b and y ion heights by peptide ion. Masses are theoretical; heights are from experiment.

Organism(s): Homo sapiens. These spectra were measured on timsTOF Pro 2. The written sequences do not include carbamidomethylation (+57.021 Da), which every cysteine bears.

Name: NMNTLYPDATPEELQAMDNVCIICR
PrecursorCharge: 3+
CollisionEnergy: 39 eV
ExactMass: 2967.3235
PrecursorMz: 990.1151
masses: [335.15, 361.18, 448.23, 461.18, 561.32, 574.27, 626.29, 721.35, 737.33, 746.86, 820.42, 924.43, 934.46, 974.95, 1049.49, 1116.51, 1121.49, 1251.56, 1254.58, 1379.62]
heights: [85, 53, 70, 51, 34, 50, 71, 73, 72, 83, 36, 73, 30, 100, 73, 51, 52, 58, 67, 44]
ann: ["y2", "y5++", "y3", "b4", "y4", "b5", "y10++", "y5", "b6", "y12++", "y6", "y15++", "y7", "y16++", "y8", "y19++", "b10", "y10", "y21++", "y11"]

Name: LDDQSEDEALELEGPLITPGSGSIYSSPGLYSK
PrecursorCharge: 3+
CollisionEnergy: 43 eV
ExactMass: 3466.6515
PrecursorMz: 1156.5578
masses: [397.21, 472.20, 510.29, 559.24, 567.31, 664.37, 688.28, 750.37, 751.40, 800.90, 962.51, 991.02, 1001.49, 1003.39, 1055.54, 1112.08, 1116.47, 1176.60, 1201.61, 1245.51, 1358.60, 1402.68, 1487.64, 1499.74, 1544.66]
heights: [67, 40, 28, 17, 63, 31, 22, 99, 37, 63, 50, 43, 34, 21, 33, 52, 59, 31, 100, 20, 23, 38, 34, 36, 21]
ann: ["y3", "b4", "y4", "b5", "y5", "y6", "b6", "y15++", "y7", "y16++", "y19++", "y20++", "y9", "b9", "y21++", "y22++", "b10", "y23++", "y11", "b11", "b12", "y14", "b13", "y15", "b14"]

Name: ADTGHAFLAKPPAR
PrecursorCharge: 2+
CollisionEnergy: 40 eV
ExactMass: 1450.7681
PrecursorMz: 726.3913
masses: [440.26, 482.20, 553.24, 568.36, 639.39, 700.30, 752.48, 813.39, 884.43, 899.55, 970.58, 1012.52]
heights: [100, 44, 30, 60, 81, 27, 45, 18, 33, 29, 36, 26]
ann: ["y4", "b5", "b6", "y5", "y6", "b7", "y7", "b8", "b9", "y8", "y9", "b10"]

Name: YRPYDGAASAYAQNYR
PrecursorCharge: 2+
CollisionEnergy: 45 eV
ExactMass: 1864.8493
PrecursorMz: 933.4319
masses: [651.32, 695.31, 823.37, 981.44, 1171.55]
heights: [74, 100, 44, 80, 77]
ann: ["y5", "b5", "b7", "b9", "y11"]

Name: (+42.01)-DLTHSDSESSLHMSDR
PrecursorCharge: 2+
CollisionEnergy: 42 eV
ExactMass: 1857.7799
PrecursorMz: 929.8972
masses: [509.24, 758.36, 798.33, 845.39, 927.37, 932.43, 1014.40, 1061.47, 1101.43]
heights: [27, 100, 8, 31, 18, 55, 15, 35, 19]
ann: ["b4", "y6", "b7", "y7", "b8", "y8", "b9", "y9", "b10"]

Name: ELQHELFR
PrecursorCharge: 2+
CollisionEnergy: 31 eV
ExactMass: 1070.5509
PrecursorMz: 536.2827
masses: [322.19, 371.19, 435.27, 564.31, 637.29, 701.37, 829.43]
heights: [100, 43, 82, 55, 49, 60, 73]
ann: ["y2", "b3", "y3", "y4", "b5", "y5", "y6"]

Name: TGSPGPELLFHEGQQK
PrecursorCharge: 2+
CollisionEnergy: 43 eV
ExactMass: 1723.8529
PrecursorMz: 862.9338
masses: [460.25, 589.29, 726.35, 873.42, 986.51, 999.51, 1228.63, 1265.62, 1325.68]
heights: [75, 97, 100, 54, 62, 46, 25, 37, 32]
ann: ["y4", "y5", "y6", "y7", "y8", "b10", "y10", "b12", "y11"]

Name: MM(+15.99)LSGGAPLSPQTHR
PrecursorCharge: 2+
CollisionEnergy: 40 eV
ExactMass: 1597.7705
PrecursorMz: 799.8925
masses: [312.18, 392.17, 479.20, 593.24, 638.34, 664.28, 725.37, 838.45, 874.42, 935.51, 961.45, 1006.54, 1063.56, 1120.59, 1207.62, 1320.70]
heights: [73, 49, 55, 66, 41, 86, 82, 52, 32, 100, 69, 53, 55, 74, 42, 30]
ann: ["y2", "b3", "b4", "b6", "y5", "b7", "y6", "y7", "b9", "y8", "b10", "y9", "y10", "y11", "y12", "y13"]

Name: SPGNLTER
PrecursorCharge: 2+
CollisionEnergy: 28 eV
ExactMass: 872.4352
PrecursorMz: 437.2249
masses: [356.16, 405.21, 469.24, 518.29, 632.34, 689.36, 699.33, 786.41]
heights: [37, 90, 78, 100, 74, 88, 44, 43]
ann: ["b4", "y3", "b5", "y4", "y5", "y6", "b7", "y7"]

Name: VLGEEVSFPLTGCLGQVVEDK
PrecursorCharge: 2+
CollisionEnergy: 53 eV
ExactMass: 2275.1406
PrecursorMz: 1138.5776
masses: [490.25, 589.32, 714.37, 861.44, 887.48, 958.49, 1104.54, 1318.67, 1415.72]
heights: [65, 46, 49, 100, 40, 48, 42, 30, 32]
ann: ["y4", "y5", "b7", "b8", "y8", "b9", "y10", "y12", "y13"]

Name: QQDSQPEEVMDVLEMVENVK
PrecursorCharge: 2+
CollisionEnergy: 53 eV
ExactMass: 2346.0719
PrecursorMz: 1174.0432
masses: [360.22, 372.15, 459.18, 489.27, 587.24, 588.34, 719.38, 813.34, 848.42, 942.38, 961.50, 1041.45, 1060.57, 1172.49, 1175.60, 1306.64, 1405.71, 1534.75]
heights: [59, 53, 82, 61, 100, 82, 67, 53, 50, 66, 62, 51, 20, 56, 77, 44, 41, 40]
ann: ["y3", "b3", "b4", "y4", "b5", "y5", "y6", "b7", "y7", "b8", "y8", "b9", "y9", "b10", "y10", "y11", "y12", "y13"]

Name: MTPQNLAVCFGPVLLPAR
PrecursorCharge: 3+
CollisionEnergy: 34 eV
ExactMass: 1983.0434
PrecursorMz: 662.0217
masses: [383.25, 569.38, 572.25, 668.45, 763.93, 765.50, 822.52, 855.44, 876.48]
heights: [31, 57, 40, 85, 68, 100, 44, 48, 66]
ann: ["y7++", "y5", "b5", "y6", "y14++", "y7", "y8", "b8", "y16++"]